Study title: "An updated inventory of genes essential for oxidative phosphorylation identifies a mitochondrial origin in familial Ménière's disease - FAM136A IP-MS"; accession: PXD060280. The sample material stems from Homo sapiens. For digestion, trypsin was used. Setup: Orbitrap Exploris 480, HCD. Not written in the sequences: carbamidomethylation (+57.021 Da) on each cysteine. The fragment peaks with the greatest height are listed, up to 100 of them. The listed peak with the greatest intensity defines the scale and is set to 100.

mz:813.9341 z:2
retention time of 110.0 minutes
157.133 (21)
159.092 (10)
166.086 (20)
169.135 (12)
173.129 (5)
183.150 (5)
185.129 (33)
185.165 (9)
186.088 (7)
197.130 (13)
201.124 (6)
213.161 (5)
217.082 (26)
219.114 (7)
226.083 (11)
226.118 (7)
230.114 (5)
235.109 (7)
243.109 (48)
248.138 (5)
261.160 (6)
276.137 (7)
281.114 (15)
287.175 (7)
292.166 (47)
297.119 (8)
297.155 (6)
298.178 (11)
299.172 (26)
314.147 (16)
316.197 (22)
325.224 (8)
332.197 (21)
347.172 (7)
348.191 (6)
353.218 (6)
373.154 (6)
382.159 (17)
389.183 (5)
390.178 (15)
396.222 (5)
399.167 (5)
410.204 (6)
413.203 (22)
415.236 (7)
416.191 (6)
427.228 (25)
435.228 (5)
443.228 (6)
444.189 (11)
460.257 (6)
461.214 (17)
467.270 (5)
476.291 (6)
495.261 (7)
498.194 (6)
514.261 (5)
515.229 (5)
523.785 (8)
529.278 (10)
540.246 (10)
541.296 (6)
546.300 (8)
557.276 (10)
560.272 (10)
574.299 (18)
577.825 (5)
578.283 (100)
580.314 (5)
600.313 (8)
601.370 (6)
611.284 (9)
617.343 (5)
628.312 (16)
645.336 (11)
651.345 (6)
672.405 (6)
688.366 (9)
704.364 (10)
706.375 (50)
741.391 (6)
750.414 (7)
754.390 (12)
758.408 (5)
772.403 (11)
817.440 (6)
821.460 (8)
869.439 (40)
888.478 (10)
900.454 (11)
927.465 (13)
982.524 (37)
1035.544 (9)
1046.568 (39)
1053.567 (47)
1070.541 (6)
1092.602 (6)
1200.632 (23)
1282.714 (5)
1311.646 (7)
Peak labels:
ion	m/z
y1	166.09
y2	281.11
y3	382.16
y5	578.28
y6	706.38
y7	869.44
y7++	435.23
y8	982.52
y9	1053.57
y10	1200.63
b2	185.13
b3	299.17
b4	427.23
b5	574.30
b6	645.34
y5-H2O	560.27
y6-H2O	688.37
y9-H2O	1035.54
b4-NH3	410.20
b5-NH3	557.28
b6-NH3	628.31
b7-NH3	741.39
a2	157.13
a5	546.30
a6	617.34
int PV-CO	169.14
int VT-CO	173.13
int AN	186.09
int PV	197.13
int VT	201.12
int TD	217.08
int FA	219.11
int NQ	243.11
int QF-CO	248.14
int QF	276.14
int YK	292.17
int PVT	298.18
int ANQ	314.15
int KPV	325.22
int FAI	332.20
int QFA	347.17
int AIY	348.19
int NQF	390.18
int PVTD	413.20
int QFAI	460.26
int ANQF	461.21
int AIYK	476.29
int FAIY	495.26
Candidate sequences:
  LANQFAIYKPVTDF - 99%
Elemental formula: C78H115N17O21; Precursor error: +5.1 ppm; Bond coverage: 11 of 13; Protein's organism: Homo sapiens; Neutral mass: 1625.854 Da; Termini: one end was not made by the enzyme